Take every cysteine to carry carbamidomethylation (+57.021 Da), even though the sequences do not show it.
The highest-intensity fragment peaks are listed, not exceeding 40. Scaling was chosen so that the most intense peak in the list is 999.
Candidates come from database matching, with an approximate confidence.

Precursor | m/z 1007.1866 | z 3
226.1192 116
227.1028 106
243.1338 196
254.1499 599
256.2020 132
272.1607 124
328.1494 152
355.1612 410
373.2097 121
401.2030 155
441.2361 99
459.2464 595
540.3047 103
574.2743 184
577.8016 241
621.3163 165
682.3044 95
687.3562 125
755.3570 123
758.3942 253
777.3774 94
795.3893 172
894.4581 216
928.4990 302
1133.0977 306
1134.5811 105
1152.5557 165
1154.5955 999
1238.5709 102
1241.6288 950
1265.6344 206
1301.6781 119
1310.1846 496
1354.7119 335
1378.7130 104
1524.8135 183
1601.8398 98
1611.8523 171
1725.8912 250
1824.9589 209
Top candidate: ASLEPGAEPETIVNSGLISPEGLAIDHFR
Estimated confidence: very high, 99%
Molecular formula: C133H211N35O45
Calculated monoisotopic mass: 3018.5298 Da
Mass error: +2.7 ppm
Matched intensity: 83%
Cleavages seen: 15 of 28
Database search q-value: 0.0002
Stretches of unproven order: A1-L3, P5-E8, P9-I12, G16-L17, P20-E21, G22-L23, H27-R29
Matched peaks: 459.25 [y3], 574.27 [y4], 687.36 [y5], 758.39 [y6], 928.50 [y8], 1154.60 [y10], 577.80 [y10++], 1241.63 [y11], 621.32 [y11++], 1354.71 [y12], 1524.81 [y14], 1611.85 [y15], 1725.89 [y16], 1824.96 [y17], 1133.10 [y21++], 1310.18 [y25++], 272.16 [b3], 401.20 [b4], 755.36 [b8], 441.24 [y3-H2O], 254.15 [b3-H2O], 373.21 [a4], 226.12 [int. PGA], 227.10 [int. EP], 243.13 [int. LE], 328.15 [int. PET], 355.16 [int. EPGA], 540.30 [int. PETIV]

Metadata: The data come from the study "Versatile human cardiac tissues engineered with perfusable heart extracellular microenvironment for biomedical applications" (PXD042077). The origin of the sample is Sus scrofa domesticus. Porcine hearts decellularized and processed to ECM hydrogel; bottom-up proteomics digestion; LC-MS/MS on Q Exactive HF. Protease: trypsin. Precursors were fragmented using HCD; instrument: Q Exactive HF.